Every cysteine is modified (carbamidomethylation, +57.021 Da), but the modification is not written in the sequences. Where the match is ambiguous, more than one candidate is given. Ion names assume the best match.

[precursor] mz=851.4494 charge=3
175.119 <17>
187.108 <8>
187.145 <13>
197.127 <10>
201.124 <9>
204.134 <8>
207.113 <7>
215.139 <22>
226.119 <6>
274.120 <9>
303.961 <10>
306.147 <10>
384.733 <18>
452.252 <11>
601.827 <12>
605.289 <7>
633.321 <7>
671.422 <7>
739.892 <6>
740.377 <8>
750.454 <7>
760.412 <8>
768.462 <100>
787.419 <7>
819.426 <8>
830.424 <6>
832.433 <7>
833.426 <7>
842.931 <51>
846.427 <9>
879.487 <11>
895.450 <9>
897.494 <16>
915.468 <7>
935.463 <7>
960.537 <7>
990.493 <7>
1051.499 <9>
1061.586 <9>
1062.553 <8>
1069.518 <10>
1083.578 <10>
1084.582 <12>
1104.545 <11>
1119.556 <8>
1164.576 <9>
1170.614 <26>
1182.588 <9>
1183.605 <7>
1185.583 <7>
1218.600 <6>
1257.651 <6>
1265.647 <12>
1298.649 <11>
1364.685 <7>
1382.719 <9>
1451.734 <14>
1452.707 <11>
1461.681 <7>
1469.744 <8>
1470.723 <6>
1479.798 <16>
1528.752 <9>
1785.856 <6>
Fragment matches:
y2-NH3 187.108
a2 187.145
b2-H2O 197.127
internal-SL 201.124
y2 204.134
b2 215.139
internal-SW 274.120
y7++ 384.733
internal-PPEK 452.252
b12-H2O++ 633.321
b7-H2O 740.377
y7-H2O 750.454
y7 768.462
y8-H2O 879.487
b8 895.450
y8 897.494
b10-H2O 1051.499
b10 1069.518
y9 1083.578
y9 isotope 1084.582
y20-NH3++ 1104.545
b11-H2O 1164.576
y10 1170.614
b11 1182.588
b12-H2O 1265.647
b13-H2O 1364.685
b13 1382.719
b14-H2O 1451.734
b14 1469.744
Possible peptides:
1. LTLEDVSHSSLTVSWEPPEKLGK: highly likely
Modified residues: none | Elemental formula: C114H182N28O38 | Calculated mass: 2551.3170 Da | Mass error: +3.7 ppm | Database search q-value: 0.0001 | Protein's organism: Mus musculus | Stretches of unproven order: L1-T2, L3-H8, T12-V13, P17-L21, G22-K23

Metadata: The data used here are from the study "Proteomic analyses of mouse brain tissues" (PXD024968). Sample source (organism): Mus musculus. The enzyme used for digestion was trypsin. The instrument in this experiment was Q Exactive HF; ions were fragmented by HCD.